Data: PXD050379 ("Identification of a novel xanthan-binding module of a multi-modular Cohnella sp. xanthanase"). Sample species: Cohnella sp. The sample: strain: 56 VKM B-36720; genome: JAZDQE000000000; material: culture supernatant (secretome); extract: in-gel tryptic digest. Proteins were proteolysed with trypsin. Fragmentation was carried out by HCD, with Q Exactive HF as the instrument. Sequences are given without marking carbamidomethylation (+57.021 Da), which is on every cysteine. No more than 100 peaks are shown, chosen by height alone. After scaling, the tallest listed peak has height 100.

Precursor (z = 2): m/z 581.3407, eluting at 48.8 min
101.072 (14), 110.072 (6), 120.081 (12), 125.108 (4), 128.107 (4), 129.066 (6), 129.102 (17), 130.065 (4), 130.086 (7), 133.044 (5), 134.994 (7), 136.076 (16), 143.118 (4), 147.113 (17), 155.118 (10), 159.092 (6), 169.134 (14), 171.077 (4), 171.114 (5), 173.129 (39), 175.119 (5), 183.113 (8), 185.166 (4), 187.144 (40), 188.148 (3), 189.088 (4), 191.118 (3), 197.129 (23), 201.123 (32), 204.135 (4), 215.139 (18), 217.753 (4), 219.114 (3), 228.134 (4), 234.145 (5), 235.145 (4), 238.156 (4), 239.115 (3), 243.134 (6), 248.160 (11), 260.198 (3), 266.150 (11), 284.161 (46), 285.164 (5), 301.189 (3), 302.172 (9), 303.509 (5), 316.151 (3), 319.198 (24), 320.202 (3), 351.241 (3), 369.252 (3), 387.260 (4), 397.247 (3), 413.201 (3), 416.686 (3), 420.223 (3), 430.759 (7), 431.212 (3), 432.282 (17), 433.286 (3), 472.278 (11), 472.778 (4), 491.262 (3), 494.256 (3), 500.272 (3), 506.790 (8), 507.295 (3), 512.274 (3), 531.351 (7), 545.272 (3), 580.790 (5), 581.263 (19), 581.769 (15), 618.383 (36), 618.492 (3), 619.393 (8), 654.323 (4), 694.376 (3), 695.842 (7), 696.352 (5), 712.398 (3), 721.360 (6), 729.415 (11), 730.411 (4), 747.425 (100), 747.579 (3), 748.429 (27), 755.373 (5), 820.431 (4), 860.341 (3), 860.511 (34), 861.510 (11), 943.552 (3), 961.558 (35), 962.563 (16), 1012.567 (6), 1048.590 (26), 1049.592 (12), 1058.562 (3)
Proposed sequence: LSTIESVIATK
Confidence: 99%
Mods: none | Monoisotopic mass: 1160.6653 Da | Explained intensity: 68% | Protein: Lrp/AsnC family transcriptional regulator (KB449_06660, A0ABT6TFM0) | Position in protein: 125-135 | Residues the ladder does not order: none
Peak identities:
y1-H2O: 129.102
y1-NH3: 130.086
y1: 147.113
int ST-H2O: 171.077
a2: 173.129
b2-H2O: 183.113
int TI-CO: 187.144
int TI-CO iso1: 188.148
int ST: 189.088
int TI-H2O: 197.129
b2: 201.123
int TI: 215.139
int IE: 243.134
y2: 248.160
b3-H2O: 284.161
b3-H2O iso1: 285.164
y3-H2O: 301.189
b3: 302.172
int ESV: 316.151
y3: 319.198
y3 iso1: 320.202
b4-H2O: 397.247
y8++: 430.759
int STIE: 431.212
y4: 432.282
y4 iso1: 433.286
y9-H2O++: 472.278
y9-H2O++ iso1: 472.778
y5: 531.351
y6: 618.383
y7-H2O: 729.415
y7: 747.425
y7 iso1: 748.429
y8: 860.511
y8 iso1: 861.510
y9-H2O: 943.552
y9: 961.558
y9 iso1: 962.563
y10: 1048.590
y10 iso1: 1049.592